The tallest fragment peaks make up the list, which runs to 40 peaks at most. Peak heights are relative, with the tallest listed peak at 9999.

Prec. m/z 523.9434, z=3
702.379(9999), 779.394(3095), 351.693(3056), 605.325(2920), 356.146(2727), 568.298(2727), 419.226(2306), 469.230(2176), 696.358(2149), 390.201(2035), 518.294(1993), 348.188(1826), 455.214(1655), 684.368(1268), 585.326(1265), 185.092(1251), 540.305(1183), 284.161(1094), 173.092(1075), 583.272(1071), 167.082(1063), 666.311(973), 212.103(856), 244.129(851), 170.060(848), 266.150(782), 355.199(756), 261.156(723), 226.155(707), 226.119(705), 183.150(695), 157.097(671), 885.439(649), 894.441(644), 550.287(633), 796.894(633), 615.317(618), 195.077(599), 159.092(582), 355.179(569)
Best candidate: LPEEVQTAPSVASNK (0.99)
Mods: none
Chemical formula: C67H112N18O25
Explained intensity: 81%
Bonds covered: 9 of 14
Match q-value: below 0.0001
Source protein: Lysophosphatidylcholine acyltransferase 2 (Lpcat2, Q8BYI6)
Organism: Mus musculus
Neutral mass: 1568.808 Da
Residues whose order the peaks leave open: L1-E4, T7-A8, N14-K15
Fragment assignments:
y2	261.16
y3	348.19
y4	419.23
y5	518.29
y6	605.33
y7	702.38
y7++	351.69
b4	469.23
b5	568.30
b6	696.36
y2-NH3	244.13
y7-H2O	684.37
b5-H2O	550.29
b7-H2O	779.39
a2	183.15
a5	540.31
internal PS-CO	157.10
internal PS-H2O	167.08
internal TA	173.09
internal PS	185.09
internal PSV-H2O	266.15
internal PSV	284.16
internal APSV	355.20
internal PEE	356.15
internal PEEV	455.21
internal PEEVQ	583.27

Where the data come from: Enzyme: none (no digestion step). The instrument was Q Exactive.